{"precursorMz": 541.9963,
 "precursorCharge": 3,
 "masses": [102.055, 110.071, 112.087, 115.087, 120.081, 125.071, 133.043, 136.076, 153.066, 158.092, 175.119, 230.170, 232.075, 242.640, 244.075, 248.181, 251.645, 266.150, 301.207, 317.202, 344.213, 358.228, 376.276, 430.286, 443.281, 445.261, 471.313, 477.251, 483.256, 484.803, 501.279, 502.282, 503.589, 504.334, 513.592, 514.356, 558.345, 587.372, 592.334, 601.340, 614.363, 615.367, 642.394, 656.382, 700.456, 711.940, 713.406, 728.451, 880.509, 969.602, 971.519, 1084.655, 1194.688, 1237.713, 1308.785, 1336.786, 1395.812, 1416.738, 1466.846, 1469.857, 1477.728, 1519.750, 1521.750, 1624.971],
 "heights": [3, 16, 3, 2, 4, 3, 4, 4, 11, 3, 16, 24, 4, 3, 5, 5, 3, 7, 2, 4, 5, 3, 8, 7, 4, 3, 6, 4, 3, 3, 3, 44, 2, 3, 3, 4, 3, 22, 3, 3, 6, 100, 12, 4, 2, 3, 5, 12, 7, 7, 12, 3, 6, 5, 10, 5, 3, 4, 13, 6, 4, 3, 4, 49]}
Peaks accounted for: {"102.055": "imm. E", "112.087": "imm. R-NH3", "158.092": "y1-NH3", "175.119": "y1", "230.170": "intact tag", "317.202": "b1", "430.286": "b2", "484.803": "y9^2+", "642.394": "y6", "656.382": "b4", "713.406": "b5", "1194.688": "y11", "1237.713": "b10", "1308.785": "a11", "1336.786": "b11"}
Shortlist:
1) [TMT6plex]-SLPEGIRPGTVLR, 0.90
Molecular formula: C69[13C]4H127N20[15N]O20
Monoisotopic mass: 1622.9671 Da
Precursor error: -0.0 ppm
Intensity explained: 20%
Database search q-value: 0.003
From protein: Galectin-7 (LGALS7, P47929)
Location: 9-21
Species: Homo sapiens
Cleavage: one end was not made by the enzyme

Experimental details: The sample comes from Homo sapiens. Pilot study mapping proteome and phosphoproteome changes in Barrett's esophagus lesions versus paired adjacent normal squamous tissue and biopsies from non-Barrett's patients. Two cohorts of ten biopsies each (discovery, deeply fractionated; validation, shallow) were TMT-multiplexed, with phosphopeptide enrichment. The sample: material: esophageal biopsy; multiplexed: Barrett's esophagus, paired adjacent normal and non-Barrett's control biopsies. Protein digestion was performed with trypsin. The measurements were made on Q Exactive HF-X. Processing: isotope clusters collapsed and converted to charge 1; other peaks left as measured.